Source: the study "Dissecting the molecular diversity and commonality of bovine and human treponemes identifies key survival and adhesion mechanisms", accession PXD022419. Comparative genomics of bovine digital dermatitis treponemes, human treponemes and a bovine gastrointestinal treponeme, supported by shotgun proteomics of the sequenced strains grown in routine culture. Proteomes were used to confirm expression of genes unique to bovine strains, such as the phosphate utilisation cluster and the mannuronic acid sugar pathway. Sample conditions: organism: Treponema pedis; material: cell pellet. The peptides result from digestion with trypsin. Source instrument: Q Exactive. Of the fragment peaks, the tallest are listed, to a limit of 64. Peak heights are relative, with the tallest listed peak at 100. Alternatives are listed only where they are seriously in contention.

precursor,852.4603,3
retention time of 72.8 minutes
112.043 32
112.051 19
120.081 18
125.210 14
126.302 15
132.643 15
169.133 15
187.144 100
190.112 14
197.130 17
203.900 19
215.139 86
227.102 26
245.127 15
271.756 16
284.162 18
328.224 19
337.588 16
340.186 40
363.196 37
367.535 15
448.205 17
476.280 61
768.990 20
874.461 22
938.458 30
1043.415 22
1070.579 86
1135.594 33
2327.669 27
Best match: TLILNPEIIVADEPVSM[Oxidation]IDLSTR [0.40]; or TLILNPELIVADEPVSM[Oxidation]IDLSTR [0.20]; or something unlisted [0.40]
The I/L forms fit the peaks equally well.
Measured neutral mass: 2554.359 Da
Assignments for the leading candidate:
187.144,a2+
197.130,b2-H2O+
215.139,b2+
284.162,PVS internal
328.224,b3+
340.186,PEI internal
363.196,y3+
476.280,y4+
874.461,y8-CH4SO+
938.458,y8+
1070.579,y10-CH4SO+